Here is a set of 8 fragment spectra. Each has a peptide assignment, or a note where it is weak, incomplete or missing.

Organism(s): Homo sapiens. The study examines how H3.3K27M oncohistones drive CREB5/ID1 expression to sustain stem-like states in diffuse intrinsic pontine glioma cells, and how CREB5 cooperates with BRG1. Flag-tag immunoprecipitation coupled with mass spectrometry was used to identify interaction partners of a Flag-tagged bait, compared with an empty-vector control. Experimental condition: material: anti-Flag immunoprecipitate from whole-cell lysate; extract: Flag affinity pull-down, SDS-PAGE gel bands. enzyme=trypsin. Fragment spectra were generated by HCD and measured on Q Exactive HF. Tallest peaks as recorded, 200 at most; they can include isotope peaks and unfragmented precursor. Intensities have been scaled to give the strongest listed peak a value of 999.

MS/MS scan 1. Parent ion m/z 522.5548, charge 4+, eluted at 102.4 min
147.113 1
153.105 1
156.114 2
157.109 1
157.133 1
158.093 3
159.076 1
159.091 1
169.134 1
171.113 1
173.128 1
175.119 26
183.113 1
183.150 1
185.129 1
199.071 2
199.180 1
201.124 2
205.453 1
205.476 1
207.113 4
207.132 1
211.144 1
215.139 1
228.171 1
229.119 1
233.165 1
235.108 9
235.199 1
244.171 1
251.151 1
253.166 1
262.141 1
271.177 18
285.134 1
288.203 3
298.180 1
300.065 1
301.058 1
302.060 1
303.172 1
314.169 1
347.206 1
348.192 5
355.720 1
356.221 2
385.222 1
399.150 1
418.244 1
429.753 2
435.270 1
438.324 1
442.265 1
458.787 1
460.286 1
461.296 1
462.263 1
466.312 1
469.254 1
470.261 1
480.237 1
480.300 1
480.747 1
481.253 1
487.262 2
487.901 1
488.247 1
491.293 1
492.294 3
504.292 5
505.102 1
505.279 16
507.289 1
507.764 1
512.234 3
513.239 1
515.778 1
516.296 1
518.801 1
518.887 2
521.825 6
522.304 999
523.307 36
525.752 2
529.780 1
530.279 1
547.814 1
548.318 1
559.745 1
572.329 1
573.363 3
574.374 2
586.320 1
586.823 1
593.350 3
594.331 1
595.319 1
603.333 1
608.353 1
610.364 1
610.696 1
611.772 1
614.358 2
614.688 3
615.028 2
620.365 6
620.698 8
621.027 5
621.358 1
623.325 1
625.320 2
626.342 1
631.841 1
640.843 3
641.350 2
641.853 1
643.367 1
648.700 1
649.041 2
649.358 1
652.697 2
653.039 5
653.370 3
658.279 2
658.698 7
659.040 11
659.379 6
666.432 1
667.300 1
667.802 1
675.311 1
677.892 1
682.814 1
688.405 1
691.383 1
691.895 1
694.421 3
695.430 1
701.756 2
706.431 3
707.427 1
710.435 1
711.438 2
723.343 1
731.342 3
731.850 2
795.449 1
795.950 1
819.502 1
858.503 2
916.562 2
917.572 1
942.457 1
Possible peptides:
* IDLRPVLGEGVPILASFLR with a sodium ion in place of a proton (+21.982 Da); the site is not settled (0.90)
Identified fragments: 157.109: y1-H2O; 157.133: LA-CO internal; 158.093: y1-NH3; 159.076: AS internal; 171.113: LG internal; 175.119: y1; 183.150: PI-CO internal; 185.129: LA internal; 201.124: a2; 207.113: SF-CO internal; 211.144: PI internal; 229.119: b2; 235.108: SF internal; 271.177: y2-NH3; 288.203: y2; 298.180: b5++; 348.192: SFL internal; 418.244: y3-NH3; 435.270: y3; 458.787: y8++; 466.312: LRPV internal; 480.300: b4-H2O; 504.292: y4-H2O; 505.279: y4-NH3; 586.320: b11++; 586.823: b11++ iso1; 593.350: y5; 603.333: y11-H2O++; 620.365: y17+++; 620.698: y17+++ iso1; 621.027: y17+++ iso2; 621.358: y17+++ iso3; 626.342: b12-NH3++; 631.841: y12-H2O++; 640.843: y12++; 641.350: y12++ iso1; 641.853: y12++ iso2; 658.698: y18+++; 666.432: a6; 688.405: y6-H2O; 691.383: b13++; 694.421: b6; 695.430: b6 iso1; 706.431: y6; 795.449: y15++; 795.950: y15++ iso1; 819.502: y7; 916.562: y8; 917.572: y8 iso1

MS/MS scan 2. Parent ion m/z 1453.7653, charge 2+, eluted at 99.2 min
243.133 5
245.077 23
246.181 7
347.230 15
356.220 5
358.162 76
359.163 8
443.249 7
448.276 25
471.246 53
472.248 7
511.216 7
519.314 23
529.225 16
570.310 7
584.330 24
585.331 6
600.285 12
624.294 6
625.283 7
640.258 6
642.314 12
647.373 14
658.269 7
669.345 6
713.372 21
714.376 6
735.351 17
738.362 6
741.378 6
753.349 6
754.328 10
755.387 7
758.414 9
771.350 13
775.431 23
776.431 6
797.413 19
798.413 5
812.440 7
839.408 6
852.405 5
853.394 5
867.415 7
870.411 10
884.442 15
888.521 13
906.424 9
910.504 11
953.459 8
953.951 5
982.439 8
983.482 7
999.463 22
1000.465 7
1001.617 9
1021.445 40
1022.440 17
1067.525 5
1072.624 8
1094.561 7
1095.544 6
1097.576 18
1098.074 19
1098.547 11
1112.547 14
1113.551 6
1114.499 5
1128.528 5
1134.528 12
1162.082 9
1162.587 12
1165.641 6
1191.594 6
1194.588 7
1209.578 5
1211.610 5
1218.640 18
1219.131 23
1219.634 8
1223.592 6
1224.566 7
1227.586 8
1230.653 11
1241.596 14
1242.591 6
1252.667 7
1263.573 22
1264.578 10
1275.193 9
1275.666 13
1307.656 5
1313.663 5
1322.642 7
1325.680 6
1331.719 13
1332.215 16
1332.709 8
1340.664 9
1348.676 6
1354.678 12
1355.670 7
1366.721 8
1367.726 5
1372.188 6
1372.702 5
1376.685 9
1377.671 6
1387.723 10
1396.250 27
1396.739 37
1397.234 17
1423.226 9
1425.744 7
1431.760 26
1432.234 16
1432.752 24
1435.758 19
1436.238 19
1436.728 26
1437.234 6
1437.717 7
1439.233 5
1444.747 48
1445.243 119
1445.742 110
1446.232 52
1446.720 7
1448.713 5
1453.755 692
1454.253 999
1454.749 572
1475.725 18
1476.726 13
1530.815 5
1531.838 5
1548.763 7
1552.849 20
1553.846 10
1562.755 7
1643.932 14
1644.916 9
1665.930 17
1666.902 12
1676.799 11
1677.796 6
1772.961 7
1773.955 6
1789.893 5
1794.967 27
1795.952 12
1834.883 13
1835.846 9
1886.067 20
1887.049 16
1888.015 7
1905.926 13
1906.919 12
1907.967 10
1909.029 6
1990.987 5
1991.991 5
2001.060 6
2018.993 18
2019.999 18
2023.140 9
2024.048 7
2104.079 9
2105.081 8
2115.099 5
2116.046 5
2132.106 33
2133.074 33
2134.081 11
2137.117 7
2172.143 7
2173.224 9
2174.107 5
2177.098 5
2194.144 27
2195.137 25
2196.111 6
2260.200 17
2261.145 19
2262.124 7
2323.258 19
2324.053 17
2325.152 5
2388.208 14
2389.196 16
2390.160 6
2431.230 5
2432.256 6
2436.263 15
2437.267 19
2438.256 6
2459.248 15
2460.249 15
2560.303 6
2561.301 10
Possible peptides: unknown

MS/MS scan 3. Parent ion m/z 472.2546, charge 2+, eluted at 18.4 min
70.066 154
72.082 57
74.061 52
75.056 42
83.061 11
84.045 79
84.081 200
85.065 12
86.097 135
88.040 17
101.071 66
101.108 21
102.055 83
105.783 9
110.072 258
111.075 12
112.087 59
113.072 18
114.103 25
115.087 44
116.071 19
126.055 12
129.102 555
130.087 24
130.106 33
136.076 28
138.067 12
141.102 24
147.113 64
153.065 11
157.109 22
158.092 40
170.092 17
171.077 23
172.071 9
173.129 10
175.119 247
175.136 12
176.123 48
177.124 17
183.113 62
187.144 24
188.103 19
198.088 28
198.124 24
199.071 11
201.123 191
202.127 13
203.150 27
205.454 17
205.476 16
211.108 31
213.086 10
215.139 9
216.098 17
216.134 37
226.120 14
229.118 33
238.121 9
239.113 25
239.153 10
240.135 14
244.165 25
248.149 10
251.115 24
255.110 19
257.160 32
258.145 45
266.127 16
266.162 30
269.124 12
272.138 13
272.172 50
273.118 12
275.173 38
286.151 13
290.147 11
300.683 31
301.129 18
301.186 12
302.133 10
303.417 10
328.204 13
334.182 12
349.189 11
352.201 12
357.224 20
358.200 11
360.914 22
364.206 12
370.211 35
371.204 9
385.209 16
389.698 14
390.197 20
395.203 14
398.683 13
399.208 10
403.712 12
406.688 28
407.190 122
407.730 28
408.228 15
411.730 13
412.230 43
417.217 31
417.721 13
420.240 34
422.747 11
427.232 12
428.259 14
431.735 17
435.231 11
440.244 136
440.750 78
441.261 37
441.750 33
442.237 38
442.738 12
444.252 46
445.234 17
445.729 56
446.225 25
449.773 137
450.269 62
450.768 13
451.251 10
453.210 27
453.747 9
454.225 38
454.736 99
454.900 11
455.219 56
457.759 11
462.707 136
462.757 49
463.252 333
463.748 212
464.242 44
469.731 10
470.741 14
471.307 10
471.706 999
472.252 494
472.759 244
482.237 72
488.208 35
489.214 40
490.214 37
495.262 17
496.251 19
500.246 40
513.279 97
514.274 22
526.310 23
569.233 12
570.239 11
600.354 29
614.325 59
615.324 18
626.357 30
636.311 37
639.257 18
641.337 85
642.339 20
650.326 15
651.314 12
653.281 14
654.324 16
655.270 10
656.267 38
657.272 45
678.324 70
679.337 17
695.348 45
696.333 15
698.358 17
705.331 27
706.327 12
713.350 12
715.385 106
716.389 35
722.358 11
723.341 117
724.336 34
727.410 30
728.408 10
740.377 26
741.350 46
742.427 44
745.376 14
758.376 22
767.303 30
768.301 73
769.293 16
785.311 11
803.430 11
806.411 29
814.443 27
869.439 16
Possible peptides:
* QSTITHQK isolated at M+1 (0.90)
* TNLTTHQK isolated at M+1 (0.05)
Theoretical neutral mass: 941.4930 Da; Order taken from the database: none
Identified fragments for the first candidate: 74.061: Imm-T; 84.045: Imm-Q-NH3; 84.081: Imm-K-NH3; 86.097: Imm-L/I; 101.071: a1; 101.108: Imm-K; 110.072: Imm-H; 111.075: Imm-H iso1; 129.102: y1-H2O; 130.087: y1-NH3; 130.106: y1-H2O iso1; 147.113: y1; 188.103: a2; 198.088: b2-H2O; 199.071: b2-NH3; 216.098: b2; 257.160: y2-H2O; 258.145: y2-NH3; 275.173: y2; 364.206: y6++; 389.698: b7-H2O++; 390.197: b7-H2O++ iso1; 395.203: y3-NH3; 399.208: y7-NH3++; 407.730: y7++; 408.228: y7++ iso1; 412.230: y3; 495.262: y4-H2O; 496.251: y4-NH3; 513.279: y4; 626.357: y5; 650.326: b6-H2O; 651.314: b6-NH3; 727.410: y6; 728.408: y6 iso1; 814.443: y7

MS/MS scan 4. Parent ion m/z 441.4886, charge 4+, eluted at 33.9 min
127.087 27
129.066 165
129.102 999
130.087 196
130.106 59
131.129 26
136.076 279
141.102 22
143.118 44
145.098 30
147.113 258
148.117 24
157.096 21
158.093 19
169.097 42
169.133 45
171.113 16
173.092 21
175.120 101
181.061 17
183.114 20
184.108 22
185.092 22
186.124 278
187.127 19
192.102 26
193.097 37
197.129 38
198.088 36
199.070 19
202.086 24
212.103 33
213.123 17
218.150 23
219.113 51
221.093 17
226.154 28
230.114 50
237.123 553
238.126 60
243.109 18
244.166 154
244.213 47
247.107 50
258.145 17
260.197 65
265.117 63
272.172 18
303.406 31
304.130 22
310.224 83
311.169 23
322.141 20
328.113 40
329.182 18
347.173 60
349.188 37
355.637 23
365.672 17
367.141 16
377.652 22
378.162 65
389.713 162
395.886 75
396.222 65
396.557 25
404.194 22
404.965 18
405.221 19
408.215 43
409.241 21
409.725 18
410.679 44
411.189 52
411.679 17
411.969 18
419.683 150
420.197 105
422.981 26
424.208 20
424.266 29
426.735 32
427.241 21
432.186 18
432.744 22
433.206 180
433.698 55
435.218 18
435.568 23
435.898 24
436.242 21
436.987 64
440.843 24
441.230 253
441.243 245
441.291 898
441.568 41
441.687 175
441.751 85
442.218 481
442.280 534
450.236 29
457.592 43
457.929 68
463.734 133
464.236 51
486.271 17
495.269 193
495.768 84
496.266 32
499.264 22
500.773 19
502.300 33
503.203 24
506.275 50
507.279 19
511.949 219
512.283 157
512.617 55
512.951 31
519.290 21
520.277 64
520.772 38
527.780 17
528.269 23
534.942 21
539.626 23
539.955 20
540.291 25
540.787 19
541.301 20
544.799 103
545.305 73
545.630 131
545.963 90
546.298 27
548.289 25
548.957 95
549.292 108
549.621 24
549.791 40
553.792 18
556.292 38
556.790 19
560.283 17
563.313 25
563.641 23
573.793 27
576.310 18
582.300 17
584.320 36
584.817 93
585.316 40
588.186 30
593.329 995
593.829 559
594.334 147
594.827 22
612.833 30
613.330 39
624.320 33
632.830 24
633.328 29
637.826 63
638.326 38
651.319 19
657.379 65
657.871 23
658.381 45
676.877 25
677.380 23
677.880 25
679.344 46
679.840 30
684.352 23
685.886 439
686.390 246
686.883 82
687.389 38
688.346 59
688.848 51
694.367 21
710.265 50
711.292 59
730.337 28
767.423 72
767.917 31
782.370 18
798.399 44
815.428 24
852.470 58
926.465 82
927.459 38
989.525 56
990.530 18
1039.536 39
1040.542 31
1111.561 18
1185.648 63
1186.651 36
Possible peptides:
* GATYGKPVHH(cam)GVNQLK (0.70)
* something else (0.30)
Identified fragments: 129.066: b2; 129.102: y1-H2O; 130.087: y1-NH3; 130.106: y1-H2O iso1; 136.076: Imm-Y; 145.098: AT-CO internal; 147.113: y1; 148.117: y1 iso1; 157.096: GV internal; 169.133: PV-CO internal; 173.092: AT internal; 186.124: GK internal; 187.127: GK internal iso1; 193.097: YG-CO internal; 197.129: PV internal; 212.103: b3-H2O; 221.093: YG internal; 226.154: KP internal; 230.114: b3; 237.123: TY-CO internal; 238.126: TY-CO internal iso1; 243.109: NQ internal; 247.107: TY-H2O internal; 260.197: y2; 265.117: TY internal; 304.130: TYG-H2O internal; 322.141: TYG internal; 349.188: YGK internal; 395.886: y10+++; 396.222: y10+++ iso1; 396.557: y10+++ iso2; 426.735: y7++; 427.241: y7++ iso1; 432.186: b5-H2O; 436.987: p-H2O++++; 450.236: TYGK internal; 457.592: y12+++; 457.929: y12+++ iso1; 495.269: y8++; 495.768: y8++ iso1; 496.266: y8++ iso2; 502.300: y4; 511.949: y13+++; 512.283: y13+++ iso1; 512.617: y13+++ iso2; 512.951: y13+++ iso3; 528.269: PVHH(cam) internal; 544.799: y9++; 545.305: y9++ iso1; 545.630: y14+++; 545.963: y14+++ iso1; 546.298: y14+++ iso2; 560.283: b6-H2O; 584.817: y10-NH3++; 585.316: y10-NH3++ iso1; 593.329: y10++; 593.829: y10++ iso1; 594.334: y10++ iso2; 657.379: y11++; 679.344: b13-H2O++; 679.840: b13-H2O++ iso1; 685.886: y12++; 686.390: y12++ iso1; 688.346: b13++; 688.848: b13++ iso1; 767.423: y13++; 852.470: y7; 989.525: y8; 990.530: y8 iso1; 1185.648: y10; 1186.651: y10 iso1

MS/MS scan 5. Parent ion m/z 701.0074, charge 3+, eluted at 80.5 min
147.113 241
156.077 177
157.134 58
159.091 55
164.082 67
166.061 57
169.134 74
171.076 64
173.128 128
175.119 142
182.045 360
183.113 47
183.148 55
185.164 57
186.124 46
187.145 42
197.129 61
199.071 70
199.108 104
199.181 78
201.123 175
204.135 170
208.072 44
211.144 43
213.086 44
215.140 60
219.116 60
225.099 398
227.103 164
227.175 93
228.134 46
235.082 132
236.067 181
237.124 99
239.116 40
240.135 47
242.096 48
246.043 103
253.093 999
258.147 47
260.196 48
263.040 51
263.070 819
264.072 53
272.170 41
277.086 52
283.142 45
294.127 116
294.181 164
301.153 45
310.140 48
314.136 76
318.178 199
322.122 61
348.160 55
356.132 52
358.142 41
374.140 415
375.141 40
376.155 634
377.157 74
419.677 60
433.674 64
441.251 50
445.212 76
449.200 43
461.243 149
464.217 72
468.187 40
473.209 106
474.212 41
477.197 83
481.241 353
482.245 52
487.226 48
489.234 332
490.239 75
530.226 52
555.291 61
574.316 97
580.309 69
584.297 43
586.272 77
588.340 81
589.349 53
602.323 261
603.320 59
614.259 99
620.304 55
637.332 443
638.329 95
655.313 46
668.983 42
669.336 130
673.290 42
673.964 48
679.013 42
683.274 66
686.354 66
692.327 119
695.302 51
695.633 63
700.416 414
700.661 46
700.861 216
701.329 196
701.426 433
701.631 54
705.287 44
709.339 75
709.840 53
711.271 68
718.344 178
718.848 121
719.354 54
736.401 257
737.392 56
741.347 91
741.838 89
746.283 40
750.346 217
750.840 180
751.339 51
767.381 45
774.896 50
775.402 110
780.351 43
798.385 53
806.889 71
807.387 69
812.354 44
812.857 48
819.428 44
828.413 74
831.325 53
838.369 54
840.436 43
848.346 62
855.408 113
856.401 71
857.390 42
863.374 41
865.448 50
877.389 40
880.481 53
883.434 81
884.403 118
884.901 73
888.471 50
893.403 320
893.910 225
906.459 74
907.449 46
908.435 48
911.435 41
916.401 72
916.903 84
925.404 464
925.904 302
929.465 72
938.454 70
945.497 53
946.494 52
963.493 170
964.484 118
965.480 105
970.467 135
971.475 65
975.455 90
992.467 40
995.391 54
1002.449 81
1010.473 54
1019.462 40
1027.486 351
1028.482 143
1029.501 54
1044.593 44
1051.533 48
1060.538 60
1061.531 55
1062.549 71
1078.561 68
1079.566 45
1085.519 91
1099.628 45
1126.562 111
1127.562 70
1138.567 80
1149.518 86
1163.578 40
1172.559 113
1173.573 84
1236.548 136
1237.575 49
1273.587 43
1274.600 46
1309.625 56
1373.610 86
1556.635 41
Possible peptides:
* DM(ox)IILPEM(diox)VGSMVGVYNGK (0.45)
* DM(ox)IILPEMVGSM(diox)VGVYNGK (0.40)
* something else (0.15)
Identified fragments for the first candidate: 147.113: y1; 186.124: y2-H2O; 199.071: b2-CH4SO; 204.135: y2; 263.070: b2; 264.072: b2 iso1; 301.153: y3-NH3; 318.178: y3; 348.160: a3; 358.142: b3-H2O; 376.155: b3; 377.157: b3 iso1; 461.243: a4; 464.217: y4-NH3; 481.241: y4; 482.245: y4 iso1; 489.234: b4; 490.239: b4 iso1; 580.309: y5; 602.323: b5; 620.304: y6-NH3; 637.332: y6; 736.401: y7; 741.347: y14-H2O++; 741.838: y14-NH3++; 750.346: y14++; 806.889: y15++; 807.387: y15++ iso1; 828.413: b7; 1273.587: y12; 1274.600: y12 iso1

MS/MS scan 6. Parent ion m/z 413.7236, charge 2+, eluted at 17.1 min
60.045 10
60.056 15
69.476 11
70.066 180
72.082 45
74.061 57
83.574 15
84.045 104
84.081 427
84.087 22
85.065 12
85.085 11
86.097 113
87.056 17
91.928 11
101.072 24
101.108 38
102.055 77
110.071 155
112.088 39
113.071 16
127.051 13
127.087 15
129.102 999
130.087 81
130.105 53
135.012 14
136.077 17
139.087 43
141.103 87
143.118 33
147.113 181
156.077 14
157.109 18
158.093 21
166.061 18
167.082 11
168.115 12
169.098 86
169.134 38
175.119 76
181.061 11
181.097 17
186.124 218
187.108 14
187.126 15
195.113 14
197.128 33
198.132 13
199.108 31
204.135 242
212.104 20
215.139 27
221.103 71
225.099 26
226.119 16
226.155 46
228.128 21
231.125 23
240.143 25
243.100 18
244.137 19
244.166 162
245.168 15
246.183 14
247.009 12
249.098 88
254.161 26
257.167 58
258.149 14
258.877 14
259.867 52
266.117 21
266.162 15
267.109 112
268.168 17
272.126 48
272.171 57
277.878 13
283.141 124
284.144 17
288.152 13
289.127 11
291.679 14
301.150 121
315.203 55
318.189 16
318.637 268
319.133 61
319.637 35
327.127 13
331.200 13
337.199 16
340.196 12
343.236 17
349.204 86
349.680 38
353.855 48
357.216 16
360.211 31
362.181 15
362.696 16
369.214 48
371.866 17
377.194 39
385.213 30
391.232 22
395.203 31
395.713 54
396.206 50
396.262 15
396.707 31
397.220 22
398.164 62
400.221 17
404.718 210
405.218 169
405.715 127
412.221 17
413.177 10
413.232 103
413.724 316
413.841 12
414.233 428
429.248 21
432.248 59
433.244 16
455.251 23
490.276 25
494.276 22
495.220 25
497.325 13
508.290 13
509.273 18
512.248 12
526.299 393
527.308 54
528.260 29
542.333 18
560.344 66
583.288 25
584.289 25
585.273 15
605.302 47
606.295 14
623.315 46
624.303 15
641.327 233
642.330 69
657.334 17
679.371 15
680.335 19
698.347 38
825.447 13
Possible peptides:
* GKDPNAPK (0.90)
Theoretical neutral mass: 825.4345 Da; Order taken from the database: none
Identified fragments: 70.066: Imm-P; 84.081: Imm-K-NH3; 85.085: Imm-K-NH3 iso1; 87.056: Imm-N; 101.108: Imm-K; 129.102: y1-H2O; 130.087: y1-NH3; 130.105: y1-H2O iso1; 147.113: y1; 168.115: b2-H2O; 169.098: b2-NH3; 186.124: b2; 187.126: b2 iso1; 226.155: y2-H2O; 244.166: y2; 245.168: y2 iso1; 283.141: b3-H2O; 284.144: b3-H2O iso1; 301.150: b3; 315.203: y3; 385.213: y7++; 404.718: p-H2O++; 405.218: p-H2O++ iso1; 413.724: p++; 429.248: y4; 495.220: b5-NH3; 509.273: y5-NH3; 512.248: b5; 526.299: y5; 583.288: b6; 623.315: y6-H2O; 624.303: y6-NH3; 641.327: y6; 642.330: y6 iso1; 680.335: b7

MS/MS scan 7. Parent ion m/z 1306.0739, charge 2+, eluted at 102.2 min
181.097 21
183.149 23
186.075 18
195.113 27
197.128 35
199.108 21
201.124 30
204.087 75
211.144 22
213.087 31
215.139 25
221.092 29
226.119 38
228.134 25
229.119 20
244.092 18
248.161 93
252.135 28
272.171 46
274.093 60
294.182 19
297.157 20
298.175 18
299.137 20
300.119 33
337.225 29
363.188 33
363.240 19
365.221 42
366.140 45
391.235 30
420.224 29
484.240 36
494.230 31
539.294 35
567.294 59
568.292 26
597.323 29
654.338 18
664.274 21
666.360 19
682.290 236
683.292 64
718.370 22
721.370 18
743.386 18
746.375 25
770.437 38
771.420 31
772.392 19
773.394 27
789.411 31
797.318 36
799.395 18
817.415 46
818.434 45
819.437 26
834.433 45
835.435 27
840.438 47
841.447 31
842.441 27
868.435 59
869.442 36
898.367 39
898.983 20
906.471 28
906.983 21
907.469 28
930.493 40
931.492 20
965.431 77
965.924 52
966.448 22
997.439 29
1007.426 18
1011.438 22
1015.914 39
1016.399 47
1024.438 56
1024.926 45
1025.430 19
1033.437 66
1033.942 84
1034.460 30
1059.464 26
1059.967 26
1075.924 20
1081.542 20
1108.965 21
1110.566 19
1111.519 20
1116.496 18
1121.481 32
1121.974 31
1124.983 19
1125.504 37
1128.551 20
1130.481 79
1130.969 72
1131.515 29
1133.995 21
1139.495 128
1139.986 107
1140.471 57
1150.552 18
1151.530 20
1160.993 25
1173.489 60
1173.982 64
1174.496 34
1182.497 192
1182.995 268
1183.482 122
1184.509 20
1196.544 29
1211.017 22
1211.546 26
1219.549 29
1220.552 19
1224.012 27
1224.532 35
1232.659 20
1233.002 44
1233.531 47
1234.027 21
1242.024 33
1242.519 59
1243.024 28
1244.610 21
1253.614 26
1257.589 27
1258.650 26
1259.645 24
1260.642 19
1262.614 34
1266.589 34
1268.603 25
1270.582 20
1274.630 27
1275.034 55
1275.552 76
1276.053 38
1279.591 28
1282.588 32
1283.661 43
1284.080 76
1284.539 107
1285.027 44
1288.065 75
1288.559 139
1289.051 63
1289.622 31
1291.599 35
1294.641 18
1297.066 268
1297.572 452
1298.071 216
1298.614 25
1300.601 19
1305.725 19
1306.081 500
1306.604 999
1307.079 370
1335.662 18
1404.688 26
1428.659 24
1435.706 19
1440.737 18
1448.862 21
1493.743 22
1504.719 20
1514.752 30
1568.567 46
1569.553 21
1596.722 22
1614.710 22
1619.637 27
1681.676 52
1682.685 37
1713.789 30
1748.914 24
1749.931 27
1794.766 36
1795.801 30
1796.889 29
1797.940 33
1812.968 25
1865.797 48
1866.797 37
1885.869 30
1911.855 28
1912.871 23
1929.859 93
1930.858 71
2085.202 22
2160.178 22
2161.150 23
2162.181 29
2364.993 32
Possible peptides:
* YGLPDSLAILSEMGEVTDGMMDTK with a potassium ion in place of a proton (+37.956 Da); the site is not settled (0.90)
Identified fragments: 221.092: b2; 248.161: y2; 300.119: PDS internal; 363.188: y3; 484.240: PDSLA internal; 494.230: y4; 597.323: PDSLAI internal; 664.274: y6-H2O; 682.290: y6; 683.292: y6 iso1; 746.375: b7; 789.411: a8; 797.318: y7; 799.395: b8-H2O; 817.415: b8; 898.367: y8; 930.493: b9; 931.492: b9 iso1; 997.439: y9; 1024.438: y19-H2O++; 1024.926: y19-NH3++; 1025.430: y19-NH3++ iso1; 1033.437: y19++; 1033.942: y19++ iso1; 1130.481: y21-H2O++; 1130.969: y21-NH3++; 1139.495: y21++; 1139.986: y21++ iso1; 1183.482: y11; 1224.532: y23++; 1279.591: b12-H2O; 1297.066: p-H2O++; 1297.572: p-H2O++ iso1; 1298.071: p-H2O++ iso2; 1306.081: p++; 1428.659: b13; 1568.567: y14; 1596.722: b15-H2O; 1614.710: b15; 1681.676: y15; 1682.685: y15 iso1; 1713.789: b16; 1794.766: y16; 1865.797: y17; 1866.797: y17 iso1; 1911.855: b18-H2O; 1912.871: b18-H2O iso1; 1929.859: b18; 1930.858: b18 iso1

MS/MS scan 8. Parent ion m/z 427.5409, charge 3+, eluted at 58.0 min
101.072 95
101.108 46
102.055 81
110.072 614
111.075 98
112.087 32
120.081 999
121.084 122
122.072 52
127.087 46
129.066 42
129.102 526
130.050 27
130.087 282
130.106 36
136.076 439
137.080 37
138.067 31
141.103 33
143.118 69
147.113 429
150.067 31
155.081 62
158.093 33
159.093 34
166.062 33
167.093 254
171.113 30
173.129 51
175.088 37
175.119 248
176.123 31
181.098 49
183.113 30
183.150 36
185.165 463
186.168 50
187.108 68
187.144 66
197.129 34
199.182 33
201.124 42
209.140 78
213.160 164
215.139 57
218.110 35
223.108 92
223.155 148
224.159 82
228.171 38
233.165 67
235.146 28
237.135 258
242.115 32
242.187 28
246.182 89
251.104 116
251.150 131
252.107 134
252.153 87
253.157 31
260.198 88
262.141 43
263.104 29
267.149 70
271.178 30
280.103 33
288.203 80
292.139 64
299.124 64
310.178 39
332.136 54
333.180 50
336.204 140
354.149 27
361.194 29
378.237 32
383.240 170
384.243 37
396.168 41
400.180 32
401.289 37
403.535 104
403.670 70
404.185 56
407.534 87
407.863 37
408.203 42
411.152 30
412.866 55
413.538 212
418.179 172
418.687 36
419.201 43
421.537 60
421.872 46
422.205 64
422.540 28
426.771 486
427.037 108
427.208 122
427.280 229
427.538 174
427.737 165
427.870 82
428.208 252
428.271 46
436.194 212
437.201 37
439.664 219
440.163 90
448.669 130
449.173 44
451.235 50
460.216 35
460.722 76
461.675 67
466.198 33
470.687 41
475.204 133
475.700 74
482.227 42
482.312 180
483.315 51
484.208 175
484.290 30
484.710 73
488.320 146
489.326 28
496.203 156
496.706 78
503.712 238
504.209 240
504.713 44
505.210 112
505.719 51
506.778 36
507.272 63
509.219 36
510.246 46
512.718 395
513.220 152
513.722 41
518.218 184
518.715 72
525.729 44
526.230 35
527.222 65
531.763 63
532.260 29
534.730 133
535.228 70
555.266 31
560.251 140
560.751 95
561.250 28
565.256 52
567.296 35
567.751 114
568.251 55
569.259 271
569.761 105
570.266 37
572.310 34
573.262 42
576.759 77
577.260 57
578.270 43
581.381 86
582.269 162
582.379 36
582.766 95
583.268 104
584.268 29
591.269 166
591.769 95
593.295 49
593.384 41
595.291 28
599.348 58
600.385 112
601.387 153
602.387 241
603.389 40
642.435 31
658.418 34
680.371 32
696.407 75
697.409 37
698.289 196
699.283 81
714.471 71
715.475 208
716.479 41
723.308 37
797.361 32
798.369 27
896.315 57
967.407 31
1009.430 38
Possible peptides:
* VLTPEEQLADK with a calcium ion in place of two protons (+37.947 Da); the site is not settled (0.90)
Identified fragments: 101.072: Imm-Q; 101.108: Imm-K; 102.055: Imm-E; 129.102: y1-H2O; 130.087: y1-NH3; 130.106: y1-H2O iso1; 147.113: y1; 167.093: y3++; 185.165: a2; 186.168: a2 iso1; 213.160: b2; 262.141: y2; 333.180: y3; 421.537: p-H2O+++; 421.872: p-H2O+++ iso1; 422.205: p-H2O+++ iso2; 422.540: p-H2O+++ iso3; 427.538: p+++; 427.870: p+++ iso1; 475.204: y8-H2O++; 475.700: y8-NH3++; 484.208: y8++; 484.710: y8++ iso1; 525.729: y9-H2O++; 526.230: y9-H2O++ iso1; 534.730: y9++; 535.228: y9++ iso1; 582.269: y10-H2O++; 582.766: y10-H2O++ iso1; 583.268: y10-H2O++ iso2; 591.269: y10++; 591.769: y10++ iso1; 967.407: y8